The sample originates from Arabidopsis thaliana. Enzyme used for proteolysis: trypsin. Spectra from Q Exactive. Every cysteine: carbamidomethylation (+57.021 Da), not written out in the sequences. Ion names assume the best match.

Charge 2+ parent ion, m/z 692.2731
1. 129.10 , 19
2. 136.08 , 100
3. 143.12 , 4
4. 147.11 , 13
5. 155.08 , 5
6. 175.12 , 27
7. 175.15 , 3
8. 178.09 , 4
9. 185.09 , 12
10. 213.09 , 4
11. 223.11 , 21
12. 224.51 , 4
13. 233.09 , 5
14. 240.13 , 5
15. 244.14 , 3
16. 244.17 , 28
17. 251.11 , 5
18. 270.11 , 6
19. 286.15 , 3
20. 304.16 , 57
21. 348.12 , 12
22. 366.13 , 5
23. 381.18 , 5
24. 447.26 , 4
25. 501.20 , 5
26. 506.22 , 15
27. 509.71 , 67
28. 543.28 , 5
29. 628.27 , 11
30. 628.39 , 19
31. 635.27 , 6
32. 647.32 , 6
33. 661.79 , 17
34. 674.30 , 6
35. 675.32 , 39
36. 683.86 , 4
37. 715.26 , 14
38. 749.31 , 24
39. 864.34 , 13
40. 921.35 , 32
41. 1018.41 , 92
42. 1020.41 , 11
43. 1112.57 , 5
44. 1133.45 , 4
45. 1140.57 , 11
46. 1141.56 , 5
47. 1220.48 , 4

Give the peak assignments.
* 175.12 = y1+
* 304.16 = y2+
* 506.22 = y4+
* 635.27 = y5+
* 749.31 = y6+
* 864.34 = y7+
* 921.35 = y8+
* 1018.41 = y9+
* 509.71 = y9++
* 1133.45 = y10+
* 1220.48 = y11+
* 251.11 = b2+
* 366.13 = b3+
* 286.15 = y2-H2O+
* 501.20 = y9-NH3++
* 233.09 = b2-H2O+
* 348.12 = b3-H2O+
* 223.11 = a2+
* 155.08 = internal PG
* 185.09 = internal DP-CO
* 213.09 = internal DP
* 270.11 = internal DPG
* 136.08 = Imm-Y

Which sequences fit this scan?
YSDPGDNESDER
ID confidence: firm